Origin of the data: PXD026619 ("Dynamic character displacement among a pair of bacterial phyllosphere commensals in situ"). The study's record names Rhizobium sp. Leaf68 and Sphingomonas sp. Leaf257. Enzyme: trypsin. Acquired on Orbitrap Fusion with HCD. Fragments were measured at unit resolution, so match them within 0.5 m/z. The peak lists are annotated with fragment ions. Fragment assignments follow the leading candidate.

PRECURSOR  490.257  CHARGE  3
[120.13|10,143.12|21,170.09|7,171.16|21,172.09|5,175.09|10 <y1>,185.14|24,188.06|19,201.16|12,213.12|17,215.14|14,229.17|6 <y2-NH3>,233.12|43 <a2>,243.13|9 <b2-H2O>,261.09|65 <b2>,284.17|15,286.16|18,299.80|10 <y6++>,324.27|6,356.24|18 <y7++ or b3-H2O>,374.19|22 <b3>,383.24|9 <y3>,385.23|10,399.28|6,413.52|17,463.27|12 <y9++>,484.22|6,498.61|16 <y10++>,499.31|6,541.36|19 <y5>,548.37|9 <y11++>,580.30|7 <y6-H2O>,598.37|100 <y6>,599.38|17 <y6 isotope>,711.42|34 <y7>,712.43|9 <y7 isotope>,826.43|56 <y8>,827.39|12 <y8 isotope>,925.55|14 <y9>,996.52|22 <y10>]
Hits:
#1 MEIVAVDIGGTHAR (99%)
Mods: none
Calculated monoisotopic mass: 1467.7504 Da
Share of listed intensity explained: 69%
Bonds covered: 10 of 13
Measured neutral mass: 1467.749 Da
Order not shown by the fragments: M1-E2, G10-T11, H12-A13